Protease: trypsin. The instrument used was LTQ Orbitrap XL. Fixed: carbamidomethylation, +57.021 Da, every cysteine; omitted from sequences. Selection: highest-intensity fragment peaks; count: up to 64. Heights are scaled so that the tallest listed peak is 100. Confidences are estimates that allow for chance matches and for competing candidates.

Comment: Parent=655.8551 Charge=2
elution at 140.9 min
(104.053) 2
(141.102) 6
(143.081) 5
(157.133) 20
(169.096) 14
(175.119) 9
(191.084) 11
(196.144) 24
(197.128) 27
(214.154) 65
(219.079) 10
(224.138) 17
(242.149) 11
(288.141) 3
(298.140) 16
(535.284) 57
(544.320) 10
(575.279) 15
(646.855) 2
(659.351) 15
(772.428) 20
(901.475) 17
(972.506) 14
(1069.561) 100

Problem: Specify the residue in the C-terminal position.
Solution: Arginine, written R.

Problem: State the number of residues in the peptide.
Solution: Residues: 12.

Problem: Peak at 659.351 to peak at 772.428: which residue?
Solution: The two peaks differ by 113.077; this matches leucine or isoleucine (L/I), residue mass 113.084.

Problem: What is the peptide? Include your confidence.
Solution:
#1 QLPAELDNALAR (confidence 0.99)

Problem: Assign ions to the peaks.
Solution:
* 175.119 = y1
* 544.320 = y5
* 659.351 = y6
* 772.428 = y7
* 901.475 = y8
* 972.506 = y9
* 1069.561 = y10
* 535.284 = y10 2+
* 242.149 = b2
* 224.138 = b2-H2O
* 214.154 = a2
* 646.855 = precursor-H2O 2+
* 141.102 = internal PA-CO
* 169.096 = internal PA
* 298.140 = internal PAE

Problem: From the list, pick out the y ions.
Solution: y1, y5, y6, y7, y8, y9 and y10.